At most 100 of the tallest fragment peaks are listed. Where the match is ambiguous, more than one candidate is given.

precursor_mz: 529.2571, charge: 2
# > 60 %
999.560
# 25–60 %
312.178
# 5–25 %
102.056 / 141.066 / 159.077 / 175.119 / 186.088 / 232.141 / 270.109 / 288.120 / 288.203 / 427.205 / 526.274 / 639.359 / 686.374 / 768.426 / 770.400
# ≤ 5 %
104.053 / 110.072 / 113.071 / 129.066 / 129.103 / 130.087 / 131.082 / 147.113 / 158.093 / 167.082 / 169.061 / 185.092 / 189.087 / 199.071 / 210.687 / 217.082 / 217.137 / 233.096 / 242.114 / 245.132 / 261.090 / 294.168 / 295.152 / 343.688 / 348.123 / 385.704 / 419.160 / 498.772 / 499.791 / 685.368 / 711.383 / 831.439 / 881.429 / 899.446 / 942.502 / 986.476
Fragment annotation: 102.056 -> imm. E; 104.053 -> imm. M; 110.072 -> imm. H; 131.082 -> a2; 141.066 -> b2-H2O; 158.093 -> y1-NH3; 159.077 -> b2; 175.119 -> y1; 189.087 -> internal SE-CO; 199.071 -> internal SE-H2O; 217.082 -> internal SE; 217.137 -> internal MI-CO; 233.096 -> internal EM-CO; 245.132 -> internal MI; 261.090 -> internal EM; 270.109 -> b3-H2O; 288.120 -> b3; 294.168 -> y2-H2O; 295.152 -> y2-NH3; 312.178 -> y2; 348.123 -> internal SEM; 385.704 -> y6++; 419.160 -> b4; 427.205 -> y3; 526.274 -> y4; 639.359 -> y5; 770.400 -> y6; 881.429 -> y7-H2O; 899.446 -> y7; 986.476 -> y8
First choice: ASEMIVDHR, probability 99%
Modifications: none
Calculated monoisotopic mass: 1056.5022 Da
Share of listed intensity explained: 51%
Protein: UPF0358 protein YlaN (ylaN, O07638)
Position in protein: 2-10
Protein's organism: Bacillus subtilis
Measured neutral mass: 1056.500 Da
Stretches of unproven order: none

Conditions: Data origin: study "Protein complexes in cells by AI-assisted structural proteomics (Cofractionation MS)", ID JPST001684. Sample source (organism): Bacillus subtilis subsp. subtilis str. 168. Experimental condition: strain: 168. Digestion enzyme: trypsin. Instrument for these spectra: Q Exactive.